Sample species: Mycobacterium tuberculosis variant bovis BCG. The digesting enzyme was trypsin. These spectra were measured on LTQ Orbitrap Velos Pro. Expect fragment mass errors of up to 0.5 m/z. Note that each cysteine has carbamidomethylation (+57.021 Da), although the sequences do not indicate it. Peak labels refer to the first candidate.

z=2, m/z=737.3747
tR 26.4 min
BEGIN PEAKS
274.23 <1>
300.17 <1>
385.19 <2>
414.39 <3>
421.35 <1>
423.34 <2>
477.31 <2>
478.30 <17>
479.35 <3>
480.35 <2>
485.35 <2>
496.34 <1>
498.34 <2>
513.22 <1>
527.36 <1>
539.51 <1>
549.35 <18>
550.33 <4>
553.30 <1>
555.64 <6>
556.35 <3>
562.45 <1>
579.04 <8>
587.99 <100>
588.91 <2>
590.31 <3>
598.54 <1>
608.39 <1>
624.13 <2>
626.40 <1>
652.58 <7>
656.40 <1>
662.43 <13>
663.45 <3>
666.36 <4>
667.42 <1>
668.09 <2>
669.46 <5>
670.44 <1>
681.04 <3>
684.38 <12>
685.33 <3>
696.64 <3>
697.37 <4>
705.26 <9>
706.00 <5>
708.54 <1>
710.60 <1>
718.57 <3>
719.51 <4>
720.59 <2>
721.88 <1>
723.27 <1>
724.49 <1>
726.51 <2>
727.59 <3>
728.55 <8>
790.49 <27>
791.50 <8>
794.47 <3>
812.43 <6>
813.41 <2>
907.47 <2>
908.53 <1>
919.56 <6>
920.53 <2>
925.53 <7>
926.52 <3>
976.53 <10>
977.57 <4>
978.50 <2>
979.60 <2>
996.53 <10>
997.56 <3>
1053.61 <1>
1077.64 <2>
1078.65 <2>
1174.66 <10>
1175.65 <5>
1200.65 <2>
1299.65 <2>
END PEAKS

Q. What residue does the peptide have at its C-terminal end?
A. Arginine (R).

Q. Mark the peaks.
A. 478.30 [y4]; 549.35 [y5]; 662.43 [y6]; 790.49 [y8]; 919.56 [y9]; 976.53 [y10]; 1077.64 [y11]; 1174.66 [y12]; 587.99 [y12(2+)]; 652.58 [y13(2+)]; 681.04 [y14(2+)]; 684.38 [b7]; 812.43 [b9]; 925.53 [b10]; 996.53 [b11]; 579.04 [y12-H2O(2+)]; 666.36 [b7-H2O]; 794.47 [b9-H2O]; 907.47 [b10-H2O]; 728.55 [precursor-H2O(2+)]; 479.35 [y4 13C]; 550.33 [y5 13C]; 663.45 [y6 13C]; 667.42 [b7-H2O 13C]; 685.33 [b7 13C]; 791.50 [y8 13C]; 813.41 [b9 13C]; 908.53 [b10-H2O 13C]; 920.53 [y9 13C]; 926.52 [b10 13C]; 977.57 [y10 13C]; 997.56 [b11 13C]; 1078.65 [y11 13C]; 1175.65 [y12 13C]

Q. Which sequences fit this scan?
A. LGEPTGEGALAGM(+15.99)VR, probability 0.99

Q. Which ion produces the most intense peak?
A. It is y12(2+) at m/z 587.99: the last 12 residues (PTGEGALAGMVR), charge 2+.